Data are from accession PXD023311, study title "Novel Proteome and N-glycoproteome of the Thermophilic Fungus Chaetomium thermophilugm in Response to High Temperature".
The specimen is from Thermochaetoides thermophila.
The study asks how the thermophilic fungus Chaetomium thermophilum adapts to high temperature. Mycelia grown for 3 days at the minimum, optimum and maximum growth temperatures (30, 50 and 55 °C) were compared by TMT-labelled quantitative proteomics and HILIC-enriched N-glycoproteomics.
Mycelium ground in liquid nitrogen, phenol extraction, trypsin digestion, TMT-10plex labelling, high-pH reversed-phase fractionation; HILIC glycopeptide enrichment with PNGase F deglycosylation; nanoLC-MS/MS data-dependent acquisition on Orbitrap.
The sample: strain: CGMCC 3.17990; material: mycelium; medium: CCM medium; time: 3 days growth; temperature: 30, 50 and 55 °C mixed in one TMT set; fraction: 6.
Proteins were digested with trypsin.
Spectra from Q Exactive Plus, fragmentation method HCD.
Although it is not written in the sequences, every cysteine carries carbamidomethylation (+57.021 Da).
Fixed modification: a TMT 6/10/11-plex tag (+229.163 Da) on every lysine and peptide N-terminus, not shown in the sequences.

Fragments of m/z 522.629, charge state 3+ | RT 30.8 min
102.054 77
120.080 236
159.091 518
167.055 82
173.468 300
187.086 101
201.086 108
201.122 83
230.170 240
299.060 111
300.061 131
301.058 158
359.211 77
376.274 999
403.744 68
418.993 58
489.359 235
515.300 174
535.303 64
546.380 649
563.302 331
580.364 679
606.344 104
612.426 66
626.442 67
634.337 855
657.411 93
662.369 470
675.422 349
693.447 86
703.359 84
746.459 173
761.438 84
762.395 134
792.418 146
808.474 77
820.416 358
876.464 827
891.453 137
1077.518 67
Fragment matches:
376.27  y1 +K
489.36  y2 +L
546.38  y3 +G
675.42  y4 +E
746.46  y5 +A
563.30  b3 +GFE
634.34  b4 +A
820.42  b5 +W
891.45  b6 +A
1077.52  b8 +EG
657.41  y4-H2O
535.30  a3
606.34  a4
792.42  a5
201.09  int. EA
102.05  imm E
120.08  imm F
159.09  imm W
230.17  cleaved tag
Rank 1: GFEAWAEGLK, 0.99
Modified residues: only the fixed ones; Chemical formula: C68[13C]8H114N14[15N]2O19; Calculated mass: 1564.8655 Da; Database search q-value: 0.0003; Taxon: Chaetomium thermophilum; Neutral mass: 1564.865 Da; Order taken from the database: G1-E3